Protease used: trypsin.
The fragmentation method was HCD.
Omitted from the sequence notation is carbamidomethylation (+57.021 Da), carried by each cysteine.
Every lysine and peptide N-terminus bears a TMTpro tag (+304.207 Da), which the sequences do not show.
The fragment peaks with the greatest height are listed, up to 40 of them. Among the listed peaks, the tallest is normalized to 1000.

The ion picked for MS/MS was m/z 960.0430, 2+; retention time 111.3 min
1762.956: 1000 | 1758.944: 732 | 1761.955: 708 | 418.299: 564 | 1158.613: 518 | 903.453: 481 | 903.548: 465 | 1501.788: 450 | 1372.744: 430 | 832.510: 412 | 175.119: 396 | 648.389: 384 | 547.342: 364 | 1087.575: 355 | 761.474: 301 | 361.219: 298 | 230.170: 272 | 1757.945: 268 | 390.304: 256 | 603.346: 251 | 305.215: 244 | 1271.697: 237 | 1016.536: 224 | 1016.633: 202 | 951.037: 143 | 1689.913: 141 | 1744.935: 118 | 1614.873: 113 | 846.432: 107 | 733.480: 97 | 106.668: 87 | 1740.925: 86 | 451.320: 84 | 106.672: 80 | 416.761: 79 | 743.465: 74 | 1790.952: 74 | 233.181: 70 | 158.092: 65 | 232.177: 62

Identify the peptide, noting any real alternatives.
LETLAAIGGGELESVR [high, 99%]

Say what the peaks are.
ion	m/z
y1-NH3	158.092
y1	175.119
cleaved tag	305.215
y3	361.219
a1	390.304
b1	418.299
b2	547.342
y5	603.346
b3	648.389
a4	733.480
b4-H2O	743.465
b4	761.474
b5	832.510
y8	846.432
y9	903.453
b6	903.548
p-H2O^2+	951.037
y10	1016.536
b7	1016.633
y11	1087.575
y12	1158.613
y13	1271.697
y14	1372.744
y15	1501.788

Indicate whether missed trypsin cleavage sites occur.
No, none.

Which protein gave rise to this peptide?
Isoform 13 of Myomegalin (PDE4DIP, Q5VU43-13, Homo sapiens), residues 1094 to 1109.

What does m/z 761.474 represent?
m/z 761.474 is b4: the first 4 residues (LETL), charge 1+.

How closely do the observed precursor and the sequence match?
+1.0 ppm, based on a calculated m/z of 960.0421.